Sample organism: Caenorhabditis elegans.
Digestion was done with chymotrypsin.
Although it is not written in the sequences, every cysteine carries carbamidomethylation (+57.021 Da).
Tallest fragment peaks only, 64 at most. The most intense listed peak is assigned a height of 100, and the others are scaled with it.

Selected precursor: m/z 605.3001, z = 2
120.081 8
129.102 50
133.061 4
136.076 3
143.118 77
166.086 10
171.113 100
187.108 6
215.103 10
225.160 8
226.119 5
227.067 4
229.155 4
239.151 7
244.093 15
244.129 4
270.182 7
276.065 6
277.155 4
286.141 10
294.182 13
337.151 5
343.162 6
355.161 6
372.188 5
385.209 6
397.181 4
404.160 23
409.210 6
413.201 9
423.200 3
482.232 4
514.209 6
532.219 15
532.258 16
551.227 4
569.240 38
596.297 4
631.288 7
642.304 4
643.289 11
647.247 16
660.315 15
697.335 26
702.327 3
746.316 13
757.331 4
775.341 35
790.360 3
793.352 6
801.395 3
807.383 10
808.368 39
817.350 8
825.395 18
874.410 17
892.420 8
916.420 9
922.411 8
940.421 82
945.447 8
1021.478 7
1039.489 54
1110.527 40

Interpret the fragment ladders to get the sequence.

The precursor has m/z 605.3001 and charge 2+, which gives a neutral mass of 1208.586 Da.

Starting from water plus a proton (19.018), the y series reads from the C-terminus:
y1 166.086: +147.068 = F
y2 294.182: +128.096 = K
y3 409.210: +115.028 = D
y4 569.240: +160.030 = C(+57.02)
y5 697.335: +128.095 = K
y6 825.395: +128.060 = Q
y7 940.421: +115.026 = D
y8 1039.489: +99.068 = V
y9 1110.527: +71.038 = A
MH+ minus the last y ion: 99.07 = V

b series, N-terminal residue first, counted from a proton (1.007):
b2 171.113: +170.106 = a gap that could be A + V, or G + L/I
b3 270.182: +99.069 = V
b4 385.209: +115.027 = D
b? 801.395: +416.186 = an unresolved gap
b? 916.420: +115.025 = D
Subtracting water and the last b ion from MH+: 275.16 = a gap that could be F + K

With a calculated mass of 1208.586 Da, VAVDQKCDKF is the matched peptide.

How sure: very strong
Matched peaks: 120.08: Imm-F, 143.12: a2, 166.09: y1, 171.11: b2, 187.11: int VD-CO, 215.10: int VD, 244.09: int DQ, 244.13: int DK, 270.18: b3, 276.07: int CD, 277.16: y2-NH3, 286.14: int AVD, 294.18: y2, 343.16: int VDQ, 372.19: int DQK, 385.21: b4, 404.16: int KCD, 409.21: y3, 413.20: y6^2+, 532.22: int DQKC, 532.26: int KCDK, 551.23: y4-H2O, 569.24: y4, 596.30: parent-H2O^2+, 697.34: y5, 801.40: b7, 807.38: y6-H2O, 808.37: y6-NH3, 825.40: y6, 916.42: b8, 922.41: y7-H2O, 940.42: y7, 1021.48: y8-H2O, 1039.49: y8, 1110.53: y9